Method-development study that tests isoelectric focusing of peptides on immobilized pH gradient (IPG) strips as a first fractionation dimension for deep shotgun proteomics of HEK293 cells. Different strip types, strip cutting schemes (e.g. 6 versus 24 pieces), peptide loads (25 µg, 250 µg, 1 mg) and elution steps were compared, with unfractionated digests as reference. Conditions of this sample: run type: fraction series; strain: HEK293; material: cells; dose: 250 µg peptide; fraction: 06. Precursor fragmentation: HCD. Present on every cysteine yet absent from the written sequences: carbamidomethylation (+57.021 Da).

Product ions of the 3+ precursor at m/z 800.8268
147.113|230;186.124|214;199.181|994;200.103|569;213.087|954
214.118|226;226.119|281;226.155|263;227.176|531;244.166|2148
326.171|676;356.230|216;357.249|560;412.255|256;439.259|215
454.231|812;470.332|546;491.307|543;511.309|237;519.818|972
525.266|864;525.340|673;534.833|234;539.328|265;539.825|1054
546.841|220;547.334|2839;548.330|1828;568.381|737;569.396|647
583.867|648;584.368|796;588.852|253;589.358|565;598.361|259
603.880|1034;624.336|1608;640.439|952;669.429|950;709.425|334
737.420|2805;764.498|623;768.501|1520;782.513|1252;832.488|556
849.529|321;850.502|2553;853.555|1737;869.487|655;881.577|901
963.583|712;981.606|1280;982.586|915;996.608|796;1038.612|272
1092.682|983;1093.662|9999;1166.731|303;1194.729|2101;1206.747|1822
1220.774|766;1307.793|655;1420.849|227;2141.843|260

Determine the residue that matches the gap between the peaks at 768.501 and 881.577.
The gap is 113.076, which matches leucine or isoleucine (L/I), residue mass 113.084.

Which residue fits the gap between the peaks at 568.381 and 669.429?
Observed difference: 101.048. Matching residue: threonine (T). Residue mass: 101.048.

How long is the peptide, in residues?
24 residues in total.

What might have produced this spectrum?
KLLGGVTIAQGGVLPN(deam)IQAVLLPK
Match probability: 99%

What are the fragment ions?
1093.66 is y10, 547.33 is y10++, 244.17 is y2, 1194.73 is b13, 548.33 is b12++, 1206.75 is y11, 853.56 is b9, 624.34 is int PN(deam)IQAV, 768.50 is y7, 981.61 is b10, 782.51 is b8, 603.88 is y11++, 199.18 is int LL-CO, 519.82 is b11++, 213.09 is int PN(deam), 640.44 is y6, 669.43 is b7, 881.58 is y8, 525.27 is int PN(deam)IQA, 454.23 is int PN(deam)IQ, 996.61 is y9, 568.38 is b6, 326.17 is int LPN(deam), 1307.79 is b14, 569.40 is y5, 764.50 is b8-H2O, 200.10 is int AQ, 357.25 is y3, 470.33 is y4, 491.31 is b10++, 227.18 is int LL, 1166.73 is a13, 539.33 is b12-H2O++, 226.16 is b5-H2O++, 412.26 is int IQAV, 588.85 is b13-H2O++, 511.31 is b11-NH3++, 147.11 is y1, 214.12 is int GGV

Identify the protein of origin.
Histone H2A type 1-A (H2AC1, Q96QV6), residues 96 to 119; it is shared, with other genes numbering 2.

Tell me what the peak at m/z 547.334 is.
m/z 547.334 is y10++: the last 10 residues (PNIQAVLLPK), charge 2+.

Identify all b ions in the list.
b6, b7, b8, b9, b10, b11, b12, b13 and b14.